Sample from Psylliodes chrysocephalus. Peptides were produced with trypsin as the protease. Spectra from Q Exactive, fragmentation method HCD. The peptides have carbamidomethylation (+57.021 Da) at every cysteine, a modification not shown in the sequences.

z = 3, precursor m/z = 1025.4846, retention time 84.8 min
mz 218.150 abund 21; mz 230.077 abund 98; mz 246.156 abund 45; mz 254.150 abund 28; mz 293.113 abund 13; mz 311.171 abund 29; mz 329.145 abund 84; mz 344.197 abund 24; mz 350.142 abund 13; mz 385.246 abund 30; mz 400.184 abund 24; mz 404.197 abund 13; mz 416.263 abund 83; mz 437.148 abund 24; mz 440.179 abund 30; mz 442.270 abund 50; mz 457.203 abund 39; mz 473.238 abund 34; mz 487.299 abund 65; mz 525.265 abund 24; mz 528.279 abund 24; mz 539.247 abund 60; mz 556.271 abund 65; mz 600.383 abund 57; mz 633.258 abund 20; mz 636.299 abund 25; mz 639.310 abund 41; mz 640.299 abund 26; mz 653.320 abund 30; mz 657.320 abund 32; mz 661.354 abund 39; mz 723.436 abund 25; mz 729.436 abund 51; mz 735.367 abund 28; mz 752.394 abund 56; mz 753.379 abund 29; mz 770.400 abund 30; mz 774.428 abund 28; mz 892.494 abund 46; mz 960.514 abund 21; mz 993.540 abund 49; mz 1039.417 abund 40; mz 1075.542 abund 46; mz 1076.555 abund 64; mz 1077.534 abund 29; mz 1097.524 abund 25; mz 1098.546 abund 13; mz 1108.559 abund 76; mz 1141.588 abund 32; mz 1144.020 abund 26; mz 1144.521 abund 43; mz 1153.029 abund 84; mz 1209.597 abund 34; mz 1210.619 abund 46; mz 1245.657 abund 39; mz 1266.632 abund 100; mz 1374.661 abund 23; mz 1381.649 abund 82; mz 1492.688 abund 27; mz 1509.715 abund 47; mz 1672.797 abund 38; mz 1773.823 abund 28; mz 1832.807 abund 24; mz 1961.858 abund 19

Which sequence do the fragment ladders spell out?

The neutral mass calculated from the precursor m/z 1025.4846 and charge 3+ is 3073.432 Da.

y ladder, starting at 19.018 for water plus a proton, read from the C-terminus:
y2 246.156: +227.138 = a gap that fits A + R, or L/I + N, or Q + V (order open)
y4 416.263: +170.107 = a gap that fits A + V, or G + L/I (order open)
y5 487.299: +71.036 = A
y6 600.383: +113.084 = L/I
y7 729.436: +129.053 = E
y8 892.494: +163.058 = Y
y9 993.540: +101.046 = T
y10 1108.559: +115.019 = D
y11 1209.597: +101.038 = T
y12 1266.632: +57.035 = G
y13 1381.649: +115.017 = D
y14 1509.715: +128.066 = Q
y15 1672.797: +163.082 = Y
y17 1961.858: +289.061 = a gap that fits C(+57.02) + E (order open)
Subtract the last y ion from the whole peptide (MH+): 1112.58 = an unresolved gap

b ladder from the N-terminus, baseline proton = 1.007:
b2 230.077: +229.070 = a gap that fits D + N (order open)
b3 329.145: +99.068 = V
b4 400.184: +71.039 = A
b5 457.203: +57.019 = G
b6 556.271: +99.068 = V
b7 657.320: +101.049 = T
b8 770.400: +113.080 = L/I

Joining the ladders at b 770.400 and y 1961.858: 343.19 = an unresolved gap

These steps get as far as [229.070 Da]VAGVTL[343.19 Da][289.061 Da]YQDGTDTYELA[170.107 Da][227.138 Da], leaving the gaps open. Mass does not tell L from I, so L stands for either.

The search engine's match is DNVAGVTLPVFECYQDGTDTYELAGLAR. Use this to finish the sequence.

Gap 229.070 -> DN (229.070)
Gap 343.19 -> PVF (343.190)
Gap 289.061 -> EC(cam) (289.073)
Gap 170.107 -> GL (170.106)
Gap 227.138 -> AR (227.138)
Total: 3073.434 Da calculated, 3073.432 Da from the precursor.

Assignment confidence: 0.99
Ion assignments: {"1266.632": "y_12", "230.077": "b_2", "329.145": "b_3", "1153.029": "y_20^2", "416.263": "y_4", "1381.649": "y_13", "1108.559": "y_10", "487.299": "y_5", "556.271": "b_6", "539.247": "b_6-NH3", "600.383": "y_6", "752.394": "b_8-H2O", "729.436": "y_7", "993.540": "y_9", "1509.715": "y_14", "892.494": "y_8", "246.156": "y_2", "1144.521": "y_20-NH3^2", "639.310": "b_7-H2O", "457.203": "b_5", "1672.797": "y_15", "473.238": "int. PVFE", "1209.597": "y_11", "657.320": "b_7", "770.400": "b_8", "440.179": "b_5-NH3", "753.379": "b_8-NH3", "1492.688": "y_14-NH3", "640.299": "b_7-NH3", "1144.020": "y_20-H2O^2", "437.148": "int. FEC", "344.197": "int. PVF", "1832.807": "y_16", "528.279": "a_6", "400.184": "b_4", "1961.858": "y_17", "293.113": "int. YE"}